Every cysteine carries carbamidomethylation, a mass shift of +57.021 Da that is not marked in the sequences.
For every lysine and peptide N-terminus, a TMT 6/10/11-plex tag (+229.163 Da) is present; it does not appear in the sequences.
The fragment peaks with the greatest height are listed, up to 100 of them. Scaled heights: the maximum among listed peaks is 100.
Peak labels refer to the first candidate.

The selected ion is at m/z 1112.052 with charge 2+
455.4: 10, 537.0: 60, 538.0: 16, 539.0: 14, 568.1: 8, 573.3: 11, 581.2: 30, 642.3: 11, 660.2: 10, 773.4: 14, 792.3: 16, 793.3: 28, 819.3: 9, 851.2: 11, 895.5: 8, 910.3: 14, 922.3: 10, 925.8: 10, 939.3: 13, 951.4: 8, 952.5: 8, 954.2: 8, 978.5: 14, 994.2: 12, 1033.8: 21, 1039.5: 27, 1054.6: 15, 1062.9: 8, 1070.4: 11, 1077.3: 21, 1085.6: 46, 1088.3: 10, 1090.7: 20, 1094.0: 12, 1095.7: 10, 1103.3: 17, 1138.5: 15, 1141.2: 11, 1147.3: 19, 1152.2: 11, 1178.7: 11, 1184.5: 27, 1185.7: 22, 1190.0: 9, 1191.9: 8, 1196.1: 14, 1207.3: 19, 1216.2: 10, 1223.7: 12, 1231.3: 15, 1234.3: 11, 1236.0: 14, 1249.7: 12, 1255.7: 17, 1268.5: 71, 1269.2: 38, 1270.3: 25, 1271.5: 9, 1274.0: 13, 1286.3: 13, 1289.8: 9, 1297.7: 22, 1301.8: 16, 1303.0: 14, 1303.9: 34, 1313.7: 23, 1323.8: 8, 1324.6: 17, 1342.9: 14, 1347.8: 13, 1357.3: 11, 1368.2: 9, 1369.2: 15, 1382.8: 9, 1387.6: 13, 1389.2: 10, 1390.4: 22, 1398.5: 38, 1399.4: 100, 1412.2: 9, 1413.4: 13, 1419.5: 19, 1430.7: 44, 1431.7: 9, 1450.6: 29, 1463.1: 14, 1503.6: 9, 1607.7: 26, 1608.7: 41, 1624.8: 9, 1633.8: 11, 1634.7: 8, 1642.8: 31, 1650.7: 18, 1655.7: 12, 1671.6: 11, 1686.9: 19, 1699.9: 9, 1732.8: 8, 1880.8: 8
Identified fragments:
mz,ion
573.3,b3
581.2,y4
773.4,b5
793.3,y6
910.3,b6
922.3,y7
1039.5,b7
1085.6,y8
1103.3,precursor-H2O^2
1138.5,b8
1184.5,y9
1313.7,y10
1430.7,b10
1431.7,b10 isotope
1450.6,y11
1624.8,b12-H2O
1642.8,b12
1650.7,y13
1880.8,y15
Peptide call: LTESLHEVYEPDWYGR
ID confidence: confident, 99%
Modified residues: only the fixed ones
Calculated monoisotopic mass: 2222.0847 Da
Protein: Amphiphysin (AMPH, P49418)
Location: 77-92
Residues whose order the peaks leave open: T2-E3, S4-L5, P11-D12, W13-R16

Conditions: The sample is from Homo sapiens. Proteolytic enzyme: trypsin. How were the spectra acquired? On Orbitrap Fusion, using CID. Fragment masses are of low resolution, good to about 0.5 m/z.